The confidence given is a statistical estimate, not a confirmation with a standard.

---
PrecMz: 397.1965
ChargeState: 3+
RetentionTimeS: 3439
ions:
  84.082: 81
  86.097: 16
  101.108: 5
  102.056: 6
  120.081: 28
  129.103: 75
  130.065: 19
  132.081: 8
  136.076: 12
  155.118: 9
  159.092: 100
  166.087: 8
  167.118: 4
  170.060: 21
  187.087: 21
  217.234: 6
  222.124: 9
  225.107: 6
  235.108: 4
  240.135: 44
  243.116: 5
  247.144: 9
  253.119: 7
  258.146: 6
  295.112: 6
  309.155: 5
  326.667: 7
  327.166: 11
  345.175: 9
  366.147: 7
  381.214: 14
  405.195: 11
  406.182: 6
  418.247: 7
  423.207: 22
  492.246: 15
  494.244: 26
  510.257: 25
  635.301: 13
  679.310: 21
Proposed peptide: KMYAWEKSF (confidence 99%)
Chemical formula: C57H80N12O14S | Theoretical neutral mass: 1188.5638 Da | Mass error: +3.3 ppm | Matched intensity: 67% | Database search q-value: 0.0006 | Order not shown by the fragments: K1-Y3
Assignments: {"Imm-W": 159.092, "Imm-K-NH3": 84.082, "internal-EK-H2O": 240.135, "Imm-F": 120.081, "b4": 494.244, "y4": 510.257, "b3": 423.207, "y5-NH3": 679.310, "y4-H2O": 492.246, "y3": 381.214, "Imm-Y": 136.076, "b3-H2O": 405.195, "internal-EKS-H2O": 327.166, "internal-EKS": 345.175, "y1": 166.087, "y2": 253.119, "internal-MYA": 366.147, "b3-NH3": 406.182, "Imm-E": 102.056, "internal-MY": 295.112, "internal-EK": 258.146, "a1": 101.108, "b2-NH3": 243.116, "y2-H2O": 235.108}

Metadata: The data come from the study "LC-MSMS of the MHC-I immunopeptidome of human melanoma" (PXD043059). Organism(s): Homo sapiens. Sample details: extract: MHC class I immunoprecipitated peptides. Proteolytic digestion was not part of the sample preparation. The instrument was orbitrap.